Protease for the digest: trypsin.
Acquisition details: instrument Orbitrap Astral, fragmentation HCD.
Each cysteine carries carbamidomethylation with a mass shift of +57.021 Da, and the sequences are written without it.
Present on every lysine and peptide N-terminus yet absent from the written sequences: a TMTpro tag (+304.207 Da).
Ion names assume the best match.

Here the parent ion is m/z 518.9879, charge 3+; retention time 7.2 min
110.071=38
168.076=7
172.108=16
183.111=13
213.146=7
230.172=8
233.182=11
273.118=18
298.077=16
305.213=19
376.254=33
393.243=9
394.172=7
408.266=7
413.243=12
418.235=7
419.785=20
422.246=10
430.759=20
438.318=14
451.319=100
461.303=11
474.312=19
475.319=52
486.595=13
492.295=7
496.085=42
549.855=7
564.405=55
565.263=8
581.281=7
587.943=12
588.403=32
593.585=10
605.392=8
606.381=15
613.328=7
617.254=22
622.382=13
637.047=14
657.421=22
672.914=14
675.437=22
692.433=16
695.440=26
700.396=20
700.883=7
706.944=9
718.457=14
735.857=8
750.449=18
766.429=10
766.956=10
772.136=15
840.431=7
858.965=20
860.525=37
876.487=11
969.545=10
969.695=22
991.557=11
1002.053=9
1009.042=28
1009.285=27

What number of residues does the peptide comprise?
Its length is 9 residues.

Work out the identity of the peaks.
int(SQG) 273.118, tag ion 305.213, b1 376.254, y1 451.319, b2 475.319, y2 564.405, b3 588.403, b4-H2O 657.421, b4 675.437, y3 695.440, b6 860.525, b7 991.557

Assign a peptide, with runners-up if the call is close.
1) AVISQGMLK 99%

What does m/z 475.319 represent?
m/z 475.319 is identified as b2, representing the first 2 residues (AV), charge 1+.

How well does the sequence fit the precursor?
Computed m/z 518.9893, giving -2.7 ppm error.

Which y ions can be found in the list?
y1, y2 and y3.